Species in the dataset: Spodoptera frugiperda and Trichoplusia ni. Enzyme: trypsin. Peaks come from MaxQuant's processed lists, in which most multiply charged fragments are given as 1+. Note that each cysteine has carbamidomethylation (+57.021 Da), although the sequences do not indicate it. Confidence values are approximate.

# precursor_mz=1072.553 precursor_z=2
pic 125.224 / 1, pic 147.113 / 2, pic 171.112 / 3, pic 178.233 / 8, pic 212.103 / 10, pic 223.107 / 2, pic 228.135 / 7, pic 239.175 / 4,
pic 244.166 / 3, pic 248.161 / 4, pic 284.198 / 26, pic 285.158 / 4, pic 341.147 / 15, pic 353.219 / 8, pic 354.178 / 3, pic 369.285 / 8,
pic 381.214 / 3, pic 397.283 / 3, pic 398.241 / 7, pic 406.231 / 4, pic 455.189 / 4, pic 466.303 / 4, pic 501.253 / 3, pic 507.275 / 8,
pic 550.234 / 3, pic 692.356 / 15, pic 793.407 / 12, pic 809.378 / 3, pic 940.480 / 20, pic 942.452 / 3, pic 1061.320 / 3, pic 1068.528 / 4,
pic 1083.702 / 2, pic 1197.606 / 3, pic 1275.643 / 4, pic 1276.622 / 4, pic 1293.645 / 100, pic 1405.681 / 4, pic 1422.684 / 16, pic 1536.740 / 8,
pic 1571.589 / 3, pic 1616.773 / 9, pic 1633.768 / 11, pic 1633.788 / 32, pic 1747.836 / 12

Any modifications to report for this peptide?
No reportable modification.

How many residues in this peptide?
The peptide has 20 residues.

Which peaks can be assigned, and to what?
1293.65 y12, 1633.79 y15, 284.20 b3, 940.48 y9, 1422.68 y13, 341.15 internal-PNE, 692.36 y7, 1747.84 y16, 793.41 y8, 212.10 internal-NP, 1616.77 y15-NH3, 1536.74 y14, 507.28 y5, 369.29 a4, 398.24 internal-GLIN, 228.14 internal-IN, 1276.62 y12-NH3, 406.23 y4, 1275.64 y12-H2O, 248.16 y2, 1405.68 y13-NH3, 455.19 internal-NPNE, 1068.53 y10, 397.28 b4, 354.18 internal-PQQ, 171.11 b2, 147.11 y1

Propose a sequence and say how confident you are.
* LGLINPNEPQQFTGQTSATK: very high